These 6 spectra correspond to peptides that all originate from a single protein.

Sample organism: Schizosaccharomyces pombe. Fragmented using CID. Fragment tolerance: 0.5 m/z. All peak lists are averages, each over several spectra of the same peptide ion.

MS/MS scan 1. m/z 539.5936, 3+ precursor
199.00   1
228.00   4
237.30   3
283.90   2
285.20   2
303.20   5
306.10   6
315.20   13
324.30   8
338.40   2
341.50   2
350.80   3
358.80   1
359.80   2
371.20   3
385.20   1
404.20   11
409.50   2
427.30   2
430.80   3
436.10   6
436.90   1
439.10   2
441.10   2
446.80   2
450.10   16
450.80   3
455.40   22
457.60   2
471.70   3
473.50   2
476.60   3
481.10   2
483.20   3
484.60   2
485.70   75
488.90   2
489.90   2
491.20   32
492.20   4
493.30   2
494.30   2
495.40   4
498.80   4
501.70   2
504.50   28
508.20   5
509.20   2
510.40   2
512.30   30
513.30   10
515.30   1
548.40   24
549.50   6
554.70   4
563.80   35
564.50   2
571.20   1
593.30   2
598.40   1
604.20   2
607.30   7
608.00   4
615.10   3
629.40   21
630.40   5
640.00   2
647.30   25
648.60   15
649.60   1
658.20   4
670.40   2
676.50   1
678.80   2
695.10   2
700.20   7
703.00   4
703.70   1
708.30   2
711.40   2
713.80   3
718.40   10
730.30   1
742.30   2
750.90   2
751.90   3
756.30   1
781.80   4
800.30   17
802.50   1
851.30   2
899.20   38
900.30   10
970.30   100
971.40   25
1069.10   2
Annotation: {"303.20": "y_2 +QR", "404.20": "y_3 +T", "491.20": "y_4 +S", "548.40": "y_5 +G", "647.30": "y_6 +V", "718.40": "y_7 +A", "371.20": "b_4", "800.30": "b_8", "899.20": "b_9 +V", "450.10": "b_9++", "970.30": "b_10 +A", "485.70": "b_10++", "563.80": "b_12++ +VG", "607.30": "b_13++ +S", "629.40": "y_6-H2O", "492.20": "y_4 isotope", "549.50": "y_5 isotope", "630.40": "y_6-H2O isotope", "900.30": "b_9 isotope", "971.40": "b_10 isotope"}
Possible sequences:
1. SPGEWGADVAVGSTQR - 99%

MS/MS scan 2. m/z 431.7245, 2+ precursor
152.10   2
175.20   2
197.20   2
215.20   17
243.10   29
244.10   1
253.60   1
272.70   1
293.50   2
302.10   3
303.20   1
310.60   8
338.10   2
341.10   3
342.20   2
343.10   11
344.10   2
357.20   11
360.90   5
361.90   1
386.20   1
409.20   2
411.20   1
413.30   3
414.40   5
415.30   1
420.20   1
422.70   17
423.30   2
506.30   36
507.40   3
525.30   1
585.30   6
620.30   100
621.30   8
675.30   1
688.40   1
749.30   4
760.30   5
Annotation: {"175.20": "y_1 +R", "338.10": "y_2 +Y", "409.20": "y_3 +A", "506.30": "y_4 +P", "620.30": "y_5 +N", "310.60": "y_5++", "749.30": "y_6 +E", "243.10": "b_2 +LE", "357.20": "b_3 +N", "525.30": "b_5 +PA", "215.20": "a_2", "422.70": "precursor-H2O++", "507.40": "y_4 isotope", "621.30": "y_5 isotope"}
Possible sequences:
1. LENPAYR - 99%

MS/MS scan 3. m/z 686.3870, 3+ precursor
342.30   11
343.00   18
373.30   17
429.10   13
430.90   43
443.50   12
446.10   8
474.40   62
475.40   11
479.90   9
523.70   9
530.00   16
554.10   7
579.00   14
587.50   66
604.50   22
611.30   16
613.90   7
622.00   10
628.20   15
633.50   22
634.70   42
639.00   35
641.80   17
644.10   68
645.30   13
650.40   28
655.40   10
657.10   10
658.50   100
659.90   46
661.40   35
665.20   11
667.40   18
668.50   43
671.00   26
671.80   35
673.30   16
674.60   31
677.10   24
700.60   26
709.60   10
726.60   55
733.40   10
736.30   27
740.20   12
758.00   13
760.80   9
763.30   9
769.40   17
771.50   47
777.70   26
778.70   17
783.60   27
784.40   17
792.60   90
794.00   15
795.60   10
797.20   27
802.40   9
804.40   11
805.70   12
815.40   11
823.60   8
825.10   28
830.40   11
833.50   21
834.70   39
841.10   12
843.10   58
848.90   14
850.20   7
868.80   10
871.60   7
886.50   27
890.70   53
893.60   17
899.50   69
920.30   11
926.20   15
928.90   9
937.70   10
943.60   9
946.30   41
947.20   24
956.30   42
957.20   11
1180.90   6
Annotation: {"373.30": "y_3 +ILK", "474.40": "y_4 +T", "587.50": "y_5 +L", "658.50": "y_6 +A", "771.50": "y_7 +L", "622.00": "y_12++", "671.80": "y_13++ +V", "815.40": "b_7", "886.50": "b_8 +A", "530.00": "b_10++ +AT", "644.10": "b_12++ +DL", "700.60": "b_13++ +L", "792.60": "b_15++ +AL", "843.10": "b_16++ +T", "899.50": "b_17++ +I", "956.30": "b_18++ +L", "890.70": "b_17-H2O++", "475.40": "y_4 isotope"}
Possible sequences:
1. SFNMHVVAATDLLALTILK - 99%

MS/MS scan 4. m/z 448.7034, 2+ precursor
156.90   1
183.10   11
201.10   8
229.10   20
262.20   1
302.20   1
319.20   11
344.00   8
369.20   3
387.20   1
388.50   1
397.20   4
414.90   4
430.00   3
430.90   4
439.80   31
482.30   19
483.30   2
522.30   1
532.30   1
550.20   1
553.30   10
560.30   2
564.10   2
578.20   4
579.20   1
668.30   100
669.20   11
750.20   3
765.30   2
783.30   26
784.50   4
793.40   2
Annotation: {"319.20": "y_3 +GDK", "482.30": "y_4 +Y", "553.30": "y_5 +A", "668.30": "y_6 +D", "783.30": "y_7 +D", "229.10": "b_2 +LD", "344.00": "b_3 +D", "578.20": "b_5 +AY", "750.20": "b_7 +GD", "397.20": "b_4-H2O", "201.10": "a_2", "439.80": "precursor-H2O++", "483.30": "y_4 isotope", "579.20": "b_5 isotope", "669.20": "y_6 isotope"}
Possible sequences:
1. LDDAYGDK - 99%

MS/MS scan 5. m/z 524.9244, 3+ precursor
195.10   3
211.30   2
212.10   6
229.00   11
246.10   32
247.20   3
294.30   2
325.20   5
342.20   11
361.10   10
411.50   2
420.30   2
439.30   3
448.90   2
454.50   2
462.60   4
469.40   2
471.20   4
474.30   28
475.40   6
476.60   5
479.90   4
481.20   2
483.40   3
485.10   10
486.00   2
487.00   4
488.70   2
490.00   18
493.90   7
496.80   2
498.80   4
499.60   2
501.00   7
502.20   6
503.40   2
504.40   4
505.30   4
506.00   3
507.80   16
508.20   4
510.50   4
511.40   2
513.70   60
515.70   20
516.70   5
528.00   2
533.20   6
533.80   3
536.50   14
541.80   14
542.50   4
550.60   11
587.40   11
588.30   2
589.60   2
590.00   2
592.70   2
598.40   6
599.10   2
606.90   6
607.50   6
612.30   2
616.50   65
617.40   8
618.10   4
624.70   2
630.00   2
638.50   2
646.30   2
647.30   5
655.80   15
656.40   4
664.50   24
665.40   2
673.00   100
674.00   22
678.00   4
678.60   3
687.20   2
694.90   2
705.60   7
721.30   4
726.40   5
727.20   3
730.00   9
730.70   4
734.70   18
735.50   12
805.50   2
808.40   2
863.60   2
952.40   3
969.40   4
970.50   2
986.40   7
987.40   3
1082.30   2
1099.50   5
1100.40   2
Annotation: {"246.10": "y_2 +AR", "361.10": "y_3 +D", "474.30": "y_4 +L", "587.40": "y_5 +I", "863.60": "y_7 +EF", "536.50": "y_9++ +AH", "616.50": "y_10++ +C[Carbamidomethyl]", "673.00": "y_11++ +L", "730.00": "y_12++ +N", "342.20": "b_3 +NNL", "986.40": "b_8", "1099.50": "b_9 +I", "550.60": "b_9++", "664.50": "b_11++ +LD", "655.80": "b_11-NH3++ or b_11-H2O++", "475.40": "y_4 isotope", "588.30": "y_5 isotope", "987.40": "b_8 isotope", "1100.40": "b_9 isotope"}
Possible sequences:
1. NNLC[Carbamidomethyl]AHEFILDAR - 99%

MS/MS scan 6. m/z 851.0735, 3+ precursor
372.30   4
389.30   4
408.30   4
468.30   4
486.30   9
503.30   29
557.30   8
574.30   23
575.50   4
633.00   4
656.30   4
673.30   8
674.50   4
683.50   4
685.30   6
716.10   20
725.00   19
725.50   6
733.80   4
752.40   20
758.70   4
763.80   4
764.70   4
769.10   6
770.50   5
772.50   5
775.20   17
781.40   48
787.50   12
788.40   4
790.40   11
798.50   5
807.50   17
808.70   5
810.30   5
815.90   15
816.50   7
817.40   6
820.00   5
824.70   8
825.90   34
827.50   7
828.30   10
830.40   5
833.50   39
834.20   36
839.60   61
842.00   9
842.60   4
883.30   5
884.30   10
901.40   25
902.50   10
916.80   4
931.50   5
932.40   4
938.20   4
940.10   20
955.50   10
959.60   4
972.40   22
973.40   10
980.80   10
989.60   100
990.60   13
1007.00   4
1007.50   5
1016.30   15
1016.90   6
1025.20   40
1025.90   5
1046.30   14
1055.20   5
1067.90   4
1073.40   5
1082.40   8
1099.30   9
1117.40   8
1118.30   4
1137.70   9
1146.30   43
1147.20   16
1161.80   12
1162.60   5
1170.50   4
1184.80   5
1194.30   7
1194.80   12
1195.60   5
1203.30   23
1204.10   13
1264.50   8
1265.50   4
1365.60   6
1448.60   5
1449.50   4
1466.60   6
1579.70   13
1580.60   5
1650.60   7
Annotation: {"389.30": "y_3 +QNK", "503.30": "y_4 +N", "574.30": "y_5 +A", "673.30": "y_6 +V", "787.50": "y_7 +N", "972.40": "y_9 +AN", "1170.50": "y_21++", "408.30": "b_4", "685.30": "b_6 +NY", "772.50": "b_7 +S", "1117.40": "b_10 +ESE", "1264.50": "b_11 +F", "1365.60": "b_12 +T", "1466.60": "b_13 +T", "733.80": "b_13++", "1579.70": "b_14 +L", "790.40": "b_14++", "940.10": "b_17++ +ANN", "989.60": "b_18++ +V", "1025.20": "b_19++ +A", "1082.40": "b_20++ +N", "1146.30": "b_21++ +Q", "1203.30": "b_22++ +N", "557.30": "y_5-NH3", "656.30": "y_6-NH3", "955.50": "y_9-NH3", "1448.60": "b_13-H2O", "725.00": "b_13-H2O++", "781.40": "b_14-H2O++", "825.90": "y_15++ or b_15++", "884.30": "b_8-NH3 or y_8-NH3", "901.40": "y_8 or b_8", "788.40": "y_7 isotope", "973.40": "y_9 isotope", "1118.30": "b_10 isotope", "1265.50": "b_11 isotope", "1449.50": "b_13-H2O isotope", "1580.60": "b_14 isotope"}
Possible sequences:
1. NPPVNYSESEFTTLANNVANQNK - 99%

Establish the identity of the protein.
Putative glycine dehydrogenase (decarboxylating), mitochondrial (gcv2, Q09785).

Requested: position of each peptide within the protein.
NPPVNYSESEFTTLANNVANQNK (118-140), SFNMHVVAATDLLALTILK (301-319), SPGEWGADVAVGSTQR (320-335), LENPAYR (372-378), NNLCAHEFILDAR (882-894), LDDAYGDK (1014-1021).

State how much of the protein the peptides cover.
86 of 1031 residues covered (8%).